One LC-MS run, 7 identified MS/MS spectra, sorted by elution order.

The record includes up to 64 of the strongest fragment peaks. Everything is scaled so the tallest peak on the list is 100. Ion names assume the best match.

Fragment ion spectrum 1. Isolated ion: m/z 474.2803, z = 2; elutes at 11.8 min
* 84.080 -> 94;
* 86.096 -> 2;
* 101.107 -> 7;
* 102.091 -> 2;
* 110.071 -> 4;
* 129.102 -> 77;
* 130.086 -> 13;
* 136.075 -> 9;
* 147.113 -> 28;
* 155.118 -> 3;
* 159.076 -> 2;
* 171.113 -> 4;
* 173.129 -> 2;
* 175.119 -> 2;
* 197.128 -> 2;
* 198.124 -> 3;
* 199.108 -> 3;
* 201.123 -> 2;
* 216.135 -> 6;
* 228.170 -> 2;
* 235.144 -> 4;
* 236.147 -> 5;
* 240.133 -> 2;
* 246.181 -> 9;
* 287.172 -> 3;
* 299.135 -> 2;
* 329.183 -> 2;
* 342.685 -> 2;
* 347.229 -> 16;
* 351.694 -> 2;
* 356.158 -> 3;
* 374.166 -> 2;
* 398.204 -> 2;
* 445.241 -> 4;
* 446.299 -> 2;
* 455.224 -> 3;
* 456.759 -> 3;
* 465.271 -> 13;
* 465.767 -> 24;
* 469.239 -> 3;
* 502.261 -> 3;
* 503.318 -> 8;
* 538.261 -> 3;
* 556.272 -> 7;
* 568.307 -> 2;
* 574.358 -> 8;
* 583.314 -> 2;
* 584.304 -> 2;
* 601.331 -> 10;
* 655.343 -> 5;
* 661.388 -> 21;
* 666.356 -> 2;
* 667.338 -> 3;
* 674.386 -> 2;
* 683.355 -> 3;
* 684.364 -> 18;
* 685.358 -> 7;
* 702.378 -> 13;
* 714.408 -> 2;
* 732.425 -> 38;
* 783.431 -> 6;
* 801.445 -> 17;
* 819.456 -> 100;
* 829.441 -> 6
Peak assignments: imm(K-NH3) (84.080) | a1 (101.107) | y1-H2O (129.102) | y1-NH3 (130.086) | y1 (147.113) | internal-SA (159.076) | internal-VT-CO (173.129) | b2-H2O (198.124) | b2-NH3 (199.108) | internal-VT (201.123) | b2 (216.135) | y2-H2O (228.170) | y2 (246.181) | b3 (287.172) | internal-AGVT (329.183) | b8-H2O^2 (342.685) | y3 (347.229) | b8^2 (351.694) | b5 (445.241) | y4 (446.299) | prec-H2O^2 (465.271) | prec-NH3^2 (465.767) | b6 (502.261) | y5 (503.318) | y6 (574.358) | b7-NH3 (584.304) | b7 (601.331) | y7 (661.388) | a8 (674.386) | b8-H2O (684.364) | b8-NH3 (685.358) | b8 (702.378) | y8-H2O (714.408) | y8 (732.425) | b9-H2O (783.431) | b9 (801.445) | y9 (819.456)
Candidate peptides:
1. KSASAGVTVK - firm
Modified residues: none
Molecular formula: C40H74N12O14
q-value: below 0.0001
Taxon: Toxoplasma gondii
Order taken from the database: none

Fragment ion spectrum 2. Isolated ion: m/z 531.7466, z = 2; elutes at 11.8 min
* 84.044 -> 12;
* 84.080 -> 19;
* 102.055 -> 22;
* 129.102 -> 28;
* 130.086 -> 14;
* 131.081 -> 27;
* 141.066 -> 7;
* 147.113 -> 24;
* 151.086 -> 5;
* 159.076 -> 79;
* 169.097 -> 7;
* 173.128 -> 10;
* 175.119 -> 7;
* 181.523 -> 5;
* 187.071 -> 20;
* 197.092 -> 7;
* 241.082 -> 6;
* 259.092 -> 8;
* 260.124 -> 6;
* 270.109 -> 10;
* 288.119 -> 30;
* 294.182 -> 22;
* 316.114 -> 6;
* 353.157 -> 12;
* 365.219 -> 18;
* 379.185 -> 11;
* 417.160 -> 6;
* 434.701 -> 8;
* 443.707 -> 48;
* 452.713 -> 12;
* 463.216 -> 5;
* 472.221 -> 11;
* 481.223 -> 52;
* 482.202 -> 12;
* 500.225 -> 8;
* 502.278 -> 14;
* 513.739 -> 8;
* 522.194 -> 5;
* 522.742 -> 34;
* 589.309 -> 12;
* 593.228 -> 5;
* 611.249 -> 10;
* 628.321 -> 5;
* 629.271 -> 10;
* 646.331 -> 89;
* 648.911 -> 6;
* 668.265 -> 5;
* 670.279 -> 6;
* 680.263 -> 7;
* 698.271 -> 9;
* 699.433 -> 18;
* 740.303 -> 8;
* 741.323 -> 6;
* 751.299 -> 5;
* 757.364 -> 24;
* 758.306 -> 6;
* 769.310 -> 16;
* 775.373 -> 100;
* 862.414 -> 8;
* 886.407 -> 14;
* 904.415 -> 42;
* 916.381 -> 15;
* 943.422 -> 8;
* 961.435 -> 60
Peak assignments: imm(E-H2O) (84.044) | imm(K-NH3) (84.080) | imm(E) (102.055) | y1-H2O (129.102) | y1-NH3 (130.086) | a2 (131.081) | b2-H2O (141.066) | y1 (147.113) | b2 (159.076) | internal-GE (187.071) | internal-EE-H2O (241.082) | internal-EE (259.092) | a3 (260.124) | b3-H2O (270.109) | b3 (288.119) | y2 (294.182) | internal-GEE (316.114) | internal-GSHA (353.157) | y3 (365.219) | y7-H2O^2 (379.185) | b4 (417.160) | y8-H2O^2 (443.707) | y8^2 (452.713) | y9-H2O^2 (472.221) | y9^2 (481.223) | y4 (502.278) | prec-H2O^2 (522.742) | y5 (589.309) | y6-H2O (628.321) | y6 (646.331) | a7 (670.279) | b7-H2O (680.263) | b7 (698.271) | b8-H2O (751.299) | y7-H2O (757.364) | b8 (769.310) | y7 (775.373) | y8-H2O (886.407) | y8 (904.415) | b9 (916.381) | y9-H2O (943.422) | y9 (961.435)
Candidate peptides:
1. TGEEGSHAFK - firm
Modified residues: none
Molecular formula: C45H67N13O17
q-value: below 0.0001
Taxon: Toxoplasma gondii
Order taken from the database: none

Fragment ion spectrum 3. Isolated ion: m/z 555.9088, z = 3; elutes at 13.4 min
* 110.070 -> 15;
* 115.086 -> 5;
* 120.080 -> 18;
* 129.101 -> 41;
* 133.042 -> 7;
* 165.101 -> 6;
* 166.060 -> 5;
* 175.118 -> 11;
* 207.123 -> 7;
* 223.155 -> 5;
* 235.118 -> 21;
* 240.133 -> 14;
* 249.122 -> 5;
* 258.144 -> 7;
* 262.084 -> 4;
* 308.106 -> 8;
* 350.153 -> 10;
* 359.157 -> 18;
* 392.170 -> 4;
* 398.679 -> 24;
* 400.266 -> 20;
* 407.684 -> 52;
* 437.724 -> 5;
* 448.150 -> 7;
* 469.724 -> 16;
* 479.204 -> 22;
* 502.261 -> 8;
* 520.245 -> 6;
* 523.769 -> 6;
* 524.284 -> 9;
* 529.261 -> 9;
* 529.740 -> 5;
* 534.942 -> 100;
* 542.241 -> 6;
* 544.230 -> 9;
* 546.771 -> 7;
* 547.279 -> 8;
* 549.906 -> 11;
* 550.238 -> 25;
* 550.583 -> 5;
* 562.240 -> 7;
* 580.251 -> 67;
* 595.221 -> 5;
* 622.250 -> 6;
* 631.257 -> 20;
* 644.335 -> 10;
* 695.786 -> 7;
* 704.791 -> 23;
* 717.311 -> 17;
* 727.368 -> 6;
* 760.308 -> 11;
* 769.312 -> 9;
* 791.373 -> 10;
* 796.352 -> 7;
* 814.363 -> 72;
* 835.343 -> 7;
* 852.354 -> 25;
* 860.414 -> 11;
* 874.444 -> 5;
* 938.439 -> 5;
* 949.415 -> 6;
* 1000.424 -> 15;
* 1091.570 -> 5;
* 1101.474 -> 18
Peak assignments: imm(H) (110.070) | imm(F) (120.080) | imm(C(cam)) (133.042) | y1 (175.118) | internal-PH-CO (207.123) | internal-PH (235.118) | b2-H2O (240.133) | b2 (258.144) | internal-C[Carbamidomethyl]T (262.084) | internal-FC[Carbamidomethyl] (308.106) | y6-H2O^2 (350.153) | y6^2 (359.157) | y3 (392.170) | y7-H2O^2 (398.679) | y7^2 (407.684) | internal-C[Carbamidomethyl]TGE (448.150) | y4 (479.204) | y10-H2O^2 (542.241) | prec-H2O^3 (549.906) | prec-NH3^3 (550.238) | y5-H2O (562.240) | y5 (580.251) | y11-H2O^2 (622.250) | y11^2 (631.257) | y12-H2O^2 (695.786) | y12^2 (704.791) | y6 (717.311) | y13-H2O^2 (760.308) | y13^2 (769.312) | y7-H2O (796.352) | y7 (814.363) | b7 (852.354) | b8 (949.415) | y9 (1000.424) | y10 (1101.474)
Candidate peptides:
1. KEFC[Carbamidomethyl]TGEPHTSC[Carbamidomethyl]GR - firm
Modified residues: carbamidomethylation on C4 and carbamidomethylation on C12
Molecular formula: C67H104N22O24S2
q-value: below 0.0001
Taxon: Toxoplasma gondii
Order taken from the database: G6-E7, C12-G13

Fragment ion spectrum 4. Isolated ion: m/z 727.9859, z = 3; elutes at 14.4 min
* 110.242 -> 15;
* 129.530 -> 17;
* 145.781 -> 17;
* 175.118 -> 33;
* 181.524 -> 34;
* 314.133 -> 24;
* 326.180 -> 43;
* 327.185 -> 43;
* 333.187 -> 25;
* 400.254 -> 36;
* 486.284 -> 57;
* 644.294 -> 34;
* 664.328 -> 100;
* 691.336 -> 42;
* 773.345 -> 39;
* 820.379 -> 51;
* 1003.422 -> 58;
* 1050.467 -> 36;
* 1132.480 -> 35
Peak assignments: y1 (175.118) | y3 (333.187) | b5 (644.294) | y6 (691.336) | b6 (773.345) | y7 (820.379) | b8 (1003.422) | y9 (1050.467) | b9 (1132.480)
Candidate peptides:
1. RQETEETEETEETQETGR - good
Modified residues: none
Molecular formula: C84H136N26O42
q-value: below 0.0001
Taxon: Toxoplasma gondii
Order taken from the database: R1-E5, T7-E8, T10-E11, T13-E15, T16-G17

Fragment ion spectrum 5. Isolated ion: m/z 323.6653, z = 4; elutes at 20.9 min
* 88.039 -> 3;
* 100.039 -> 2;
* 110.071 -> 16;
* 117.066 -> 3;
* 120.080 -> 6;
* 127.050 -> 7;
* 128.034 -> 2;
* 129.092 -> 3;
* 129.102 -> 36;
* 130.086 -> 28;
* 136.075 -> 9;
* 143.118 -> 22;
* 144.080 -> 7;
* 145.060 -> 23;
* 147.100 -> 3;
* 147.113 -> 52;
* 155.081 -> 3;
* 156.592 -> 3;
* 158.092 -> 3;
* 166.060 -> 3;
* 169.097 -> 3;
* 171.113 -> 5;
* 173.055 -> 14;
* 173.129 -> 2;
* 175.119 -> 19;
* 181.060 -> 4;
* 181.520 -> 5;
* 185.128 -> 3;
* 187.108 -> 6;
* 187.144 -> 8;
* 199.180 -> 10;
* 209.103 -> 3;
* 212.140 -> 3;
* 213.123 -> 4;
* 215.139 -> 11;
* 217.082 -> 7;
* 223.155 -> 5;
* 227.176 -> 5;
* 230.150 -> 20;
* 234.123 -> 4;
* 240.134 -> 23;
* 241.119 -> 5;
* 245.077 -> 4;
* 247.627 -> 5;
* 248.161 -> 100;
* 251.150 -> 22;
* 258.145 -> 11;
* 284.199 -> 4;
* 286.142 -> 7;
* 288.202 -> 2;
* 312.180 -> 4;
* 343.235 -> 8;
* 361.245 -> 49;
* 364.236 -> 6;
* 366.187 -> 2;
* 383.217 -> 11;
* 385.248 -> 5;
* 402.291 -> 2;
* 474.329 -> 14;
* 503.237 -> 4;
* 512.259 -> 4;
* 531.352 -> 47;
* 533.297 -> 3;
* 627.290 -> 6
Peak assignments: imm(D) (88.039) | imm(H) (110.071) | y2^2 (156.592) | y1-NH3 (158.092) | y1 (175.119) | a2 (223.155) | y4-H2O^2 (247.627) | b2 (251.150) | y2 (312.180) | b3 (364.236) | y3-NH3 (366.187) | y3 (383.217) | y4 (512.259) | y5 (627.290)
Candidate peptides:
1. LHLSDVDEAHR - good
Modified residues: none
Molecular formula: C54H86N18O19
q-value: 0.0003
Taxon: Toxoplasma gondii
Order taken from the database: L1-H2, S4-V6

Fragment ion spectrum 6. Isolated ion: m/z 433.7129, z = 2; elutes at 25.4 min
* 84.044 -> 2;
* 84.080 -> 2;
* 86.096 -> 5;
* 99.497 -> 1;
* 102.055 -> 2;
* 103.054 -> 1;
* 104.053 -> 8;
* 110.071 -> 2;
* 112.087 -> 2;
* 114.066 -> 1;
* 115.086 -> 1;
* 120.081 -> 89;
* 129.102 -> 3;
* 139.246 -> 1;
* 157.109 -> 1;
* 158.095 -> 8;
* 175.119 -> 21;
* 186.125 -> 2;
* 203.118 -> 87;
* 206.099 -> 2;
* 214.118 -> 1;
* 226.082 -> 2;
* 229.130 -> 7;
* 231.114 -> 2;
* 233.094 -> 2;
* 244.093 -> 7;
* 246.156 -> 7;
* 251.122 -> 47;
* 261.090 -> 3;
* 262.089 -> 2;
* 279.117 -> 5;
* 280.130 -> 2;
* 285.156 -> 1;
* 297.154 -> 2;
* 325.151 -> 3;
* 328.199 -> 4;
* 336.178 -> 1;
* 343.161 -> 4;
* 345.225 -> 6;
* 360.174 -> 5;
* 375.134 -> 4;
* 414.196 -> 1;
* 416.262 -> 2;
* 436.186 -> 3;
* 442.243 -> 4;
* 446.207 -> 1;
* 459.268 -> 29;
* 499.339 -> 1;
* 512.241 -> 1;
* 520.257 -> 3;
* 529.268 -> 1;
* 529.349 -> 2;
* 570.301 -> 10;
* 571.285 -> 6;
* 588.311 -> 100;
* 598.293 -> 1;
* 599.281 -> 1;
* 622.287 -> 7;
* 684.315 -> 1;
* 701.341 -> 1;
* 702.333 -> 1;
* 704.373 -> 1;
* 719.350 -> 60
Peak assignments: imm(E-H2O) (84.044) | imm(E) (102.055) | imm(M) (104.053) | imm(R-NH3) (112.087) | imm(F) (120.081) | y1-H2O (157.109) | y1-NH3 (158.095) | y1 (175.119) | internal-NV-CO (186.125) | internal-NV (214.118) | internal-EN-H2O (226.082) | y2-NH3 (229.130) | internal-ME-CO (233.094) | internal-EN (244.093) | y2 (246.156) | a2 (251.122) | internal-ME (261.090) | b2 (279.117) | internal-NVA (285.156) | internal-ENV-H2O (325.151) | y3-NH3 (328.199) | internal-ENV (343.161) | y3 (345.225) | internal-MEN (375.134) | internal-ENVA (414.196) | y4-NH3 (442.243) | y4 (459.268) | y5-H2O (570.301) | y5-NH3 (571.285) | y5 (588.311) | y6-H2O (701.341) | y6 (719.350)
Candidate peptides:
1. FMENVAR - firm
Modified residues: none
Molecular formula: C37H59N11O11S
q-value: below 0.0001
Taxon: Toxoplasma gondii
Order taken from the database: none

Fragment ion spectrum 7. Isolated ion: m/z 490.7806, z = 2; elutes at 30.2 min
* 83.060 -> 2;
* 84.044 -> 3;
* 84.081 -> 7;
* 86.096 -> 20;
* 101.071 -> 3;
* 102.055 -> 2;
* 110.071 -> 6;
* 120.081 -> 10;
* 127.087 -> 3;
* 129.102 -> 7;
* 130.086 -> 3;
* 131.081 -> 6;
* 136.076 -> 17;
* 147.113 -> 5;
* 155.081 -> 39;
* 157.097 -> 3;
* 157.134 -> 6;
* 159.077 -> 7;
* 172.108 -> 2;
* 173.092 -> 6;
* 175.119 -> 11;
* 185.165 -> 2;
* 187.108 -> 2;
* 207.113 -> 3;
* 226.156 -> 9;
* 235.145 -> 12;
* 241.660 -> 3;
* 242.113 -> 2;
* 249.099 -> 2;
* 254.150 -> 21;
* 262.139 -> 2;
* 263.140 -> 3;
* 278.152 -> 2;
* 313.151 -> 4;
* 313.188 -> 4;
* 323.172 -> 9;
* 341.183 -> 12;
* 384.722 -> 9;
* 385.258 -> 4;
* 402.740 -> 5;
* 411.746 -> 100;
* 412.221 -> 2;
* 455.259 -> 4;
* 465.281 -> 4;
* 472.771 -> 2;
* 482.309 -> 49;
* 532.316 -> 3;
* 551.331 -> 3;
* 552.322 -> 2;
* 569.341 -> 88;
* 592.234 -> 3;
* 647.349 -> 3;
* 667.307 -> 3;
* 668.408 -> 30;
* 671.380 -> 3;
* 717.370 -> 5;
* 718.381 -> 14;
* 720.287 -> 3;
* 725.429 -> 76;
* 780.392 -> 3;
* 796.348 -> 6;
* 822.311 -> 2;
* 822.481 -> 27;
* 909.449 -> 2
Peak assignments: imm(L/I) (86.096) | internal-PG-CO (127.087) | internal-GV-CO (129.102) | a2 (131.081) | internal-PG (155.081) | internal-GV (157.097) | b2 (159.077) | y1 (175.119) | internal-VS (187.108) | internal-SPG (242.113) | internal-PGV (254.150) | b4 (313.151) | internal-SPGV (341.183) | y3 (385.258) | y8-H2O^2 (402.740) | y8^2 (411.746) | b5 (412.221) | y9^2 (455.259) | y4-NH3 (465.281) | y4 (482.309) | y5-H2O (551.331) | y5 (569.341) | y6 (668.408) | y7 (725.429) | y8 (822.481)
Candidate peptides:
1. ASPGVSPPLR - firm
Modified residues: none
Molecular formula: C43H73N13O13
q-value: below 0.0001
Taxon: Toxoplasma gondii
Order taken from the database: P8-L9

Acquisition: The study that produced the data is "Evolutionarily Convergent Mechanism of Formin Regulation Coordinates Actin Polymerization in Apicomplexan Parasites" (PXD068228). Origin (species): Toxoplasma gondii ME49. Proteins were digested with trypsin. Measured on Orbitrap Eclipse.